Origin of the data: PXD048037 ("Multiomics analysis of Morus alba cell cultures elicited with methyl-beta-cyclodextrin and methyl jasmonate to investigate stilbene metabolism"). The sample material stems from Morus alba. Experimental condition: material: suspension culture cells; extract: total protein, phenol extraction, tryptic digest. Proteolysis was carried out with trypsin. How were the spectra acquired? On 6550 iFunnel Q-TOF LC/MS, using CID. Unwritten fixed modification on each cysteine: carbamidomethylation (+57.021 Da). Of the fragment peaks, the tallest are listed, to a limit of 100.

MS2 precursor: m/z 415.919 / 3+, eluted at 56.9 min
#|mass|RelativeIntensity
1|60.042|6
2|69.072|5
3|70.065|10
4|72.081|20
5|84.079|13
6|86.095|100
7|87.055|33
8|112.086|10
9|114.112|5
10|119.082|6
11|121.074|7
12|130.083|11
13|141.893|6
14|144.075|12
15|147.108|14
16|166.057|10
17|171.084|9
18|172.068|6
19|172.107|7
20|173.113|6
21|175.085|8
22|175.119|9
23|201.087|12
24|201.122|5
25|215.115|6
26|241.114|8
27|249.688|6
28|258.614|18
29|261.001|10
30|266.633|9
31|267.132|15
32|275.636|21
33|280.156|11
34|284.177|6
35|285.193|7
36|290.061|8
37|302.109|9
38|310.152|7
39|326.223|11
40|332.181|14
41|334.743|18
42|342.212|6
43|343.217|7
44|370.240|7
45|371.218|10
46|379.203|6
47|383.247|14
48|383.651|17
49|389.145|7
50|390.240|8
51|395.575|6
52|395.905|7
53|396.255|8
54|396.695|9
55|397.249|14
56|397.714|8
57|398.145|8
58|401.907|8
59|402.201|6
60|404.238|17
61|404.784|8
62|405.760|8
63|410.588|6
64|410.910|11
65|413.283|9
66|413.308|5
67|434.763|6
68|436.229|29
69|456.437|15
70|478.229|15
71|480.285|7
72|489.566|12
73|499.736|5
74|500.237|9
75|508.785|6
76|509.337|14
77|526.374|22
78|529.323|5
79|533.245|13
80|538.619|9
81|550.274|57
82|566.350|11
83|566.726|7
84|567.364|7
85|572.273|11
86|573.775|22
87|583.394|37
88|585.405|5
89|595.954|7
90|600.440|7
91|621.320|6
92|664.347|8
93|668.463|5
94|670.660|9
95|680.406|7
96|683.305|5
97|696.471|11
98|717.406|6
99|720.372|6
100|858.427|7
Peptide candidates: {"K(carb)IKIGINGFGR": "probable, 85%"}
Backbone bonds with an ion: 8 of 10
Labelled peaks:
86.095  imm(L/I)
87.055  imm(N)
112.086  imm(R-NH3)
175.119  y1
215.115  y2-NH3
267.132  y5-NH3^2+
275.636  y5^2+
285.193  b2
332.181  y6^2+
379.203  y3
396.255  b3-NH3
397.249  b7-NH3^2+
405.760  b7^2+
413.283  b3
436.229  y4
509.337  b4-NH3
526.374  b4
533.245  y5-NH3
550.274  y5
583.394  b5
696.471  b6
720.372  y7